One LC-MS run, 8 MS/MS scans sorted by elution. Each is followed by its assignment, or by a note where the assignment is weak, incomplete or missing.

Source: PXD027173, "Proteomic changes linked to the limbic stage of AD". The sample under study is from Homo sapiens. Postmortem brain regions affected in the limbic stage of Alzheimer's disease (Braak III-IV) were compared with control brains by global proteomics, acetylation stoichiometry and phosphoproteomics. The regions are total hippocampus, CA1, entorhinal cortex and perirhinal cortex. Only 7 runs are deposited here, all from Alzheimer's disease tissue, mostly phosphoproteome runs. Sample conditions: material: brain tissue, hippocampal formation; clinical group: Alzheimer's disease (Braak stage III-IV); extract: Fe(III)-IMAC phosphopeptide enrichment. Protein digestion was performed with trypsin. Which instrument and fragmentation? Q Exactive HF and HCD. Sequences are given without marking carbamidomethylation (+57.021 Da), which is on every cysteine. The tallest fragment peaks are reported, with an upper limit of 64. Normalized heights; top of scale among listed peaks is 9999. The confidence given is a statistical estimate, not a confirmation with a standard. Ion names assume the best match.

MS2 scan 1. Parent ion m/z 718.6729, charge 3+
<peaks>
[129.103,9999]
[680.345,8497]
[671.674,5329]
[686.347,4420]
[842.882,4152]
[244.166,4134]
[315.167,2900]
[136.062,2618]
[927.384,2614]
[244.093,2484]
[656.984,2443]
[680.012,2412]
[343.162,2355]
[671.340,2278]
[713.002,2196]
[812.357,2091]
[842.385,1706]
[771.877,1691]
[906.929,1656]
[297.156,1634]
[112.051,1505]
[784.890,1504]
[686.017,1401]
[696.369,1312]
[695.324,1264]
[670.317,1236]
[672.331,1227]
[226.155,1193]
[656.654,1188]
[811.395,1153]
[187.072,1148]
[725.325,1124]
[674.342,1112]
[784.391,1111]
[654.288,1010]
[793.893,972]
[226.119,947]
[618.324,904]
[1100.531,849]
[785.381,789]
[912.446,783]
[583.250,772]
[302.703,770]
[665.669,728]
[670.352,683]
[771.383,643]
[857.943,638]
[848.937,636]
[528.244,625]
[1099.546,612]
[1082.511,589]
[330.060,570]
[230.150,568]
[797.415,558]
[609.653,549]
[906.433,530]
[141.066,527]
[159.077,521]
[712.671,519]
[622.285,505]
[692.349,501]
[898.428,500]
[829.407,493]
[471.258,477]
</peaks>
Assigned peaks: [(244.166, "y_2 +PK"), (583.250, "y_5 +ATS[Phospho]"), (654.288, "y_6 +A"), (725.325, "y_7 +A"), (812.357, "y_8 +S"), (927.384, "y_9 +N[Deamidated]"), (528.244, "y_10²⁺ +K"), (622.285, "y_12²⁺ +ST"), (842.385, "y_16²⁺"), (906.433, "y_17²⁺ +K"), (656.654, "y_19³⁺ +GV"), (187.072, "b_2 +AD"), (244.093, "b_3 +G"), (343.162, "b_4 +V"), (471.258, "b_5 +K"), (696.369, "b_7 +PQ"), (797.415, "b_8 +T"), (1099.546, "b_11 +NST"), (129.103, "y_1-H2O"), (226.155, "y_2-H2O"), (829.407, "y_9-H3PO4"), (1082.511, "b_11-NH3"), (159.077, "a_2"), (315.167, "a_4"), (686.017, "precursor-H3PO4³⁺"), (712.671, "precursor-H2O³⁺"), (713.002, "precursor-NH3³⁺"), (656.984, "y_19³⁺ M+1")]
Top hit: ADGVKPQTNSTKN[Deamidated]SAAATS[Phospho]PK (0.90)
Formula: C85H145N26O37P
Error: -1.5 ppm
Bond coverage: 14 of 20
Species: Homo sapiens
Stretches of unproven order: A1-D2, P6-Q7, S10-T11, A17-S19, P20-K21

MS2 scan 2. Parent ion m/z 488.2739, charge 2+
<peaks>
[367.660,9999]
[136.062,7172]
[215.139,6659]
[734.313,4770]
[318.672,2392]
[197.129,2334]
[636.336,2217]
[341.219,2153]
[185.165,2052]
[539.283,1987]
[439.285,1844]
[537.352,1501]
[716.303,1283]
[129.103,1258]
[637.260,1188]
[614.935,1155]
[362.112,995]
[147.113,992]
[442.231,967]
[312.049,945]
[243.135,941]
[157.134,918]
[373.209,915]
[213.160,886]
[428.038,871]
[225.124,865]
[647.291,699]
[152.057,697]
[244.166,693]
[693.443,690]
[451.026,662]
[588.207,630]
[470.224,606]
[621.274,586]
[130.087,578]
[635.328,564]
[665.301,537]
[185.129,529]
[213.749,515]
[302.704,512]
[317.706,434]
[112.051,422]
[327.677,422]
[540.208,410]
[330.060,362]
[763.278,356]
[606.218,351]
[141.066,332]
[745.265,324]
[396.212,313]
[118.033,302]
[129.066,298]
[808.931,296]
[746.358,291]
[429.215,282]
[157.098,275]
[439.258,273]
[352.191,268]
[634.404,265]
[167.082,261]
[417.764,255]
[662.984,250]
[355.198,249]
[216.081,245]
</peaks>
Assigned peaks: [(147.113, "y_1 +K"), (244.166, "y_2 +P"), (341.219, "y_3 +P"), (396.212, "y_6²⁺ +IRT[Phospho]"), (185.129, "b_2 +AI"), (635.328, "b_5 +IRT[Phospho]"), (129.103, "y_1-H2O"), (130.087, "y_1-NH3"), (693.443, "y_6-H3PO4"), (537.352, "b_5-H3PO4"), (634.404, "b_6-H3PO4"), (317.706, "b_6-H3PO4²⁺"), (157.134, "a_2"), (439.285, "precursor-H3PO4²⁺")]
Top hit: AIIRT[Phospho]PPK (0.70)

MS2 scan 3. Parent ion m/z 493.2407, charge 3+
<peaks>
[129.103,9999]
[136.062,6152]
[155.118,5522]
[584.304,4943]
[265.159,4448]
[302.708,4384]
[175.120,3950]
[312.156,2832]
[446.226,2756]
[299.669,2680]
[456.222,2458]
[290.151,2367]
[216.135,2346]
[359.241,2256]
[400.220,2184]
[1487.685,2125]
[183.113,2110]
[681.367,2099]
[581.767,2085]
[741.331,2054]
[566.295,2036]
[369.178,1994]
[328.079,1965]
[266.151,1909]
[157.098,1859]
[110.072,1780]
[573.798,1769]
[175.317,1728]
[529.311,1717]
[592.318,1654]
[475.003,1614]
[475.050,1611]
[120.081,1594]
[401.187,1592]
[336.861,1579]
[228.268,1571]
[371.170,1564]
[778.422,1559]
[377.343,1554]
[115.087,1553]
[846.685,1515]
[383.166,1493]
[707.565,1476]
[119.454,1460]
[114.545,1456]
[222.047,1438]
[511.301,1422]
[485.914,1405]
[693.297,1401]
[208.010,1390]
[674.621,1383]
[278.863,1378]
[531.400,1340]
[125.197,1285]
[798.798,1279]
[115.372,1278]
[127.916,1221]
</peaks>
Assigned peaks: [(175.120, "y_1 +R"), (529.311, "y_5"), (265.159, "y_5²⁺"), (216.135, "b_2 +KS"), (157.098, "b_3²⁺ +P"), (400.220, "b_4 +S"), (584.304, "b_6 +PS"), (511.301, "y_5-H2O"), (299.669, "y_6-H3PO4²⁺"), (566.295, "b_6-H2O"), (369.178, "int. SPSP")]
Top hit: KSPSPSPTS[Phospho]PGSLR (0.95)
Formula: C59H101N18O24P
Error: +2.0 ppm
Bond coverage: 6 of 13
Species: Homo sapiens
Stretches of unproven order: K1-S2, P5-S6, P7-S9, P10-L13

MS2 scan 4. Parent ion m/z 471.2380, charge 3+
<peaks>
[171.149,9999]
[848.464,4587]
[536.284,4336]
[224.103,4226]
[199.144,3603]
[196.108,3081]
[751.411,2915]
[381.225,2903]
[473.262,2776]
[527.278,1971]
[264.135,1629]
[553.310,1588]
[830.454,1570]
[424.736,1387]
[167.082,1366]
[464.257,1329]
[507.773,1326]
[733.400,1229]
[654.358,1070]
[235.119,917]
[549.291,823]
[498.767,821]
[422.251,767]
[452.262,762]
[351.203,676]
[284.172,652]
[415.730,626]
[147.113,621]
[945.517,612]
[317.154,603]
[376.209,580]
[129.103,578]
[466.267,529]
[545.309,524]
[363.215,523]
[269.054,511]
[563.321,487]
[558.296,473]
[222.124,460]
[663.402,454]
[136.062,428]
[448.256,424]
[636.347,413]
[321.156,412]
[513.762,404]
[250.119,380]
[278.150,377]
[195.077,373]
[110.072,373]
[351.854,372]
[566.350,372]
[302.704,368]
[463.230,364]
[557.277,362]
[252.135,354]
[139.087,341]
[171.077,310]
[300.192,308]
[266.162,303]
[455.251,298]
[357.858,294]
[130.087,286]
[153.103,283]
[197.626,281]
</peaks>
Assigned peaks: [(147.113, "y_1 +K"), (284.172, "y_2 +H"), (381.225, "y_3 +P"), (452.262, "y_4 +A"), (553.310, "y_5 +T"), (654.358, "y_6 +T"), (751.411, "y_7 +P"), (376.209, "y_7²⁺"), (848.464, "y_8 +P"), (424.736, "y_8²⁺"), (945.517, "y_9 +P"), (473.262, "y_9²⁺"), (199.144, "b_2 +VV"), (300.192, "b_3 +T"), (129.103, "y_1-H2O"), (130.087, "y_1-NH3"), (266.162, "y_2-H2O"), (363.215, "y_3-H2O"), (536.284, "y_5-NH3"), (636.347, "y_6-H2O"), (733.400, "y_7-H2O"), (830.454, "y_8-H2O"), (415.730, "y_8-H2O²⁺"), (464.257, "y_9-H2O²⁺"), (507.773, "y_10-H3PO4²⁺"), (558.296, "y_11-H3PO4²⁺"), (466.267, "b_5-H3PO4"), (563.321, "b_6-H3PO4"), (171.149, "a_2"), (235.119, "int. PH"), (269.054, "int. TS[Phospho]"), (110.072, "immonium H")]
Top hit: VVTS[Phospho]PPPTTAPHK (0.99)
Formula: C60H99N16O21P
Error: +0.9 ppm
Bond coverage: 11 of 12
Species: Homo sapiens
Stretches of unproven order: none

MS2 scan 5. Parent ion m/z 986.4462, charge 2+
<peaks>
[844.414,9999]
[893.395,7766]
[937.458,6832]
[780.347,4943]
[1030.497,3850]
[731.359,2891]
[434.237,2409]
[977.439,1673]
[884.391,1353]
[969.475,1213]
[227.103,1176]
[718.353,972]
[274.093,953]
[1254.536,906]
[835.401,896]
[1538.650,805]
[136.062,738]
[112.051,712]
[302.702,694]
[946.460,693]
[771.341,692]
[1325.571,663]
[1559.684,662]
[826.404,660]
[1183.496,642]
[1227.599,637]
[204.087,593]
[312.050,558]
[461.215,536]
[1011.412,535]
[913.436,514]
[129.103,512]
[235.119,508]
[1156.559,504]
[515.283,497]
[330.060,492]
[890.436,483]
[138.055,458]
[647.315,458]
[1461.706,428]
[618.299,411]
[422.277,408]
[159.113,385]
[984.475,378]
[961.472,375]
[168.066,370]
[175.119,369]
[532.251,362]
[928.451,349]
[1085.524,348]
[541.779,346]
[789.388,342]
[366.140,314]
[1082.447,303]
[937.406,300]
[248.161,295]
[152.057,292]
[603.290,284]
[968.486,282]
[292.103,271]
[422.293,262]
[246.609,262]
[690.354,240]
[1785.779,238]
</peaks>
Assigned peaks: [(175.119, "y_1 +R"), (434.237, "y_4 +GTT"), (844.414, "y_8"), (1011.412, "y_9 +S[Phospho]"), (1082.447, "y_10 +A"), (1183.496, "y_11 +T"), (1254.536, "y_12 +A"), (1325.571, "y_13 +A"), (1559.684, "y_15 +PH"), (780.347, "y_15²⁺"), (1785.779, "y_17 +PE"), (893.395, "y_17²⁺"), (647.315, "b_6"), (718.353, "b_7 +A"), (789.388, "b_8 +A"), (890.436, "b_9 +T"), (961.472, "b_10 +A"), (1538.650, "b_15"), (826.404, "y_8-H2O"), (913.436, "y_9-H3PO4"), (984.475, "y_10-H3PO4"), (1085.524, "y_11-H3PO4"), (1156.559, "y_12-H3PO4"), (1227.599, "y_13-H3PO4"), (1461.706, "y_15-H3PO4"), (731.359, "y_15-H3PO4²⁺"), (771.341, "y_15-H2O²⁺"), (884.391, "y_17-H2O²⁺"), (1030.497, "b_11-H3PO4"), (159.113, "a_2"), (690.354, "a_7"), (937.458, "precursor-H3PO4²⁺"), (977.439, "precursor-H2O²⁺"), (227.103, "int. PE"), (235.119, "int. PH"), (461.215, "int. PEPH"), (532.251, "int. PEPHA"), (603.290, "int. PEPHAA")]
Top hit: SVPEPHAATAS[Phospho]PPTDGTTR (0.99)
Formula: C79H127N24O33P
Error: +2.2 ppm
Bond coverage: 10 of 18
Species: Homo sapiens
Stretches of unproven order: S1-V2, P3-E4, P5-H6, P12-D15, G16-T18

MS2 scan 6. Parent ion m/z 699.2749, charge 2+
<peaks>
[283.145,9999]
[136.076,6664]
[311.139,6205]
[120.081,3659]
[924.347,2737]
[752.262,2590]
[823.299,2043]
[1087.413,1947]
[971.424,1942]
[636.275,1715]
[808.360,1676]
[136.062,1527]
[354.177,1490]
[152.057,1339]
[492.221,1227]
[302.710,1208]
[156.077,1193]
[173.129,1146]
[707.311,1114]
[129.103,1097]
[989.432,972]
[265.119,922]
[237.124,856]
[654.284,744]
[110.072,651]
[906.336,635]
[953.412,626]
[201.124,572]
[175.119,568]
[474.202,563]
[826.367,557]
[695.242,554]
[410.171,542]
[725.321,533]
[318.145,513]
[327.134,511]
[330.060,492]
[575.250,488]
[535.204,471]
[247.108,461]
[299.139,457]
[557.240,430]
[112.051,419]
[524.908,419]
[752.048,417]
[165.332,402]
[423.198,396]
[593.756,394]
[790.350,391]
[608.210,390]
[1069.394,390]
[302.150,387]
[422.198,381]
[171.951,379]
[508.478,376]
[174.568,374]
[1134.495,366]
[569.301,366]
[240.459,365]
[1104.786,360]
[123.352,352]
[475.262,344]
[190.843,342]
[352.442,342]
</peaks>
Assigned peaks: [(156.077, "y_1 +H"), (354.177, "y_3 +PT"), (608.210, "y_5 +SS[Phospho]"), (695.242, "y_6 +S"), (752.262, "y_7 +G"), (823.299, "y_8 +A"), (924.347, "y_9 +T"), (1087.413, "y_10 +Y"), (311.139, "b_2 +FY"), (474.202, "b_3 +Y"), (575.250, "b_4 +T"), (423.198, "y_4-H3PO4"), (654.284, "y_7-H3PO4"), (725.321, "y_8-H3PO4"), (826.367, "y_9-H3PO4"), (906.336, "y_9-H2O"), (989.432, "y_10-H3PO4"), (1069.394, "y_10-H2O"), (535.204, "y_10-H2O²⁺"), (557.240, "b_4-H2O"), (283.145, "a_2"), (237.124, "int. YT-CO"), (247.108, "int. YT-H2O"), (265.119, "int. YT"), (299.139, "int. YY-CO"), (327.134, "int. YY"), (110.072, "immonium H"), (120.081, "immonium F"), (136.076, "immonium Y")]
Top hit: FYYTAGSSS[Phospho]PTH (0.85); FYYTAGSS[Phospho]SPTH (0.10)
Formula: C60H81N14O23P
Error: +1.1 ppm
Bond coverage: 8 of 11
Species: Homo sapiens
Stretches of unproven order: F1-Y2, S8-S9, P10-T11

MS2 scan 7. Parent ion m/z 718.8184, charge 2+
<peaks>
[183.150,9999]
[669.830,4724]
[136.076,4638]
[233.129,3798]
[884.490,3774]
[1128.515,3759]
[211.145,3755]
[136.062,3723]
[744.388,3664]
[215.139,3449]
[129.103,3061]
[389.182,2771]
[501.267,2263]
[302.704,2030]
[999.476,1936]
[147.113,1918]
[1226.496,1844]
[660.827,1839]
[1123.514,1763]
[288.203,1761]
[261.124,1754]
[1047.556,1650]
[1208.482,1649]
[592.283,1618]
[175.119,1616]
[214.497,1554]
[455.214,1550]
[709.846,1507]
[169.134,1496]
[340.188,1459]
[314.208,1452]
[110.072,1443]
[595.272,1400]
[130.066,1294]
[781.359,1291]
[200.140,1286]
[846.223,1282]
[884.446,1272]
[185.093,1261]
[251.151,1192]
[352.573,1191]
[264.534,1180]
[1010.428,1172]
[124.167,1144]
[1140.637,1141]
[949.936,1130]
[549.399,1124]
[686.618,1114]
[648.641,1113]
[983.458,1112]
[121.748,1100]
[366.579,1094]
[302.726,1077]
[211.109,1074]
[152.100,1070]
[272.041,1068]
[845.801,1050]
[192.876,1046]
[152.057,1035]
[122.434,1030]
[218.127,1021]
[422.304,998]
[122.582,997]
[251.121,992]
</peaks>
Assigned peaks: [(175.119, "y_1 +R"), (288.203, "y_2 +L"), (744.388, "y_6"), (1226.496, "y_10"), (211.145, "b_2 +PI"), (340.188, "b_3 +E"), (455.214, "b_4 +D"), (884.446, "y_8-H3PO4"), (999.476, "y_9-H3PO4"), (1128.515, "y_10-H3PO4"), (1208.482, "y_10-H2O"), (595.272, "b_6-H3PO4"), (183.150, "a_2"), (669.830, "precursor-H3PO4²⁺")]
Top hit: PIEDAS[Phospho]PTEELR (0.99)
Formula: C57H94N15O26P
Error: -0.7 ppm
Bond coverage: 6 of 11
Stretches of unproven order: P1-I2, A5-S6, P7-E10

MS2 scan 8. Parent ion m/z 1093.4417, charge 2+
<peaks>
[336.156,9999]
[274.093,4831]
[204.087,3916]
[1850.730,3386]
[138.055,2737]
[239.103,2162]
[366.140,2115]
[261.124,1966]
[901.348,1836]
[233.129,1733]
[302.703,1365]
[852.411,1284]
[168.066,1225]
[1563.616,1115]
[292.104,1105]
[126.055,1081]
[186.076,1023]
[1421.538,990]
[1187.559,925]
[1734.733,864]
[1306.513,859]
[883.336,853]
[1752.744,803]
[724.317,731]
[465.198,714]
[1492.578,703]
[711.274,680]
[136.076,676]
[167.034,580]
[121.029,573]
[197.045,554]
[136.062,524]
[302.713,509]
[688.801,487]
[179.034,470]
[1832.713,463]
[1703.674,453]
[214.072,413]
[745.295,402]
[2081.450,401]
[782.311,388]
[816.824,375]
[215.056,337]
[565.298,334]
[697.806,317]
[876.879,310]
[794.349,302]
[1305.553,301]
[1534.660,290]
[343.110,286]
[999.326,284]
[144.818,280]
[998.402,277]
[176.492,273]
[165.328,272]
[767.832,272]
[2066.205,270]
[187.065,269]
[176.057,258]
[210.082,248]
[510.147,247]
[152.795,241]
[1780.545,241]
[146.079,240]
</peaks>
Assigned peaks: [(239.103, "y_2 +YG"), (336.156, "y_3 +P"), (465.198, "y_4 +E"), (1187.559, "y_12"), (745.295, "b_7"), (999.326, "b_9 +SS[Phospho]"), (1306.513, "b_12 +PPI"), (1421.538, "b_13 +D"), (711.274, "b_13²⁺"), (1492.578, "b_14 +A"), (1563.616, "b_15 +A"), (782.311, "b_15²⁺"), (1850.730, "b_18 +SAE"), (901.348, "b_9-H3PO4"), (998.402, "b_10-H3PO4"), (697.806, "b_14-H3PO4²⁺"), (816.824, "b_16-H2O²⁺"), (1703.674, "b_17-H2O"), (1832.713, "b_18-H2O"), (876.879, "b_18-H3PO4²⁺"), (233.129, "int. PY-CO"), (261.124, "int. PY"), (565.298, "int. PPIDAA"), (136.076, "immonium Y")]
Top hit: TATCHSSSS[Phospho]PPIDAASAEPYG (0.70); TATCHSSS[Phospho]SPPIDAASAEPYG (0.25)
Species: Homo sapiens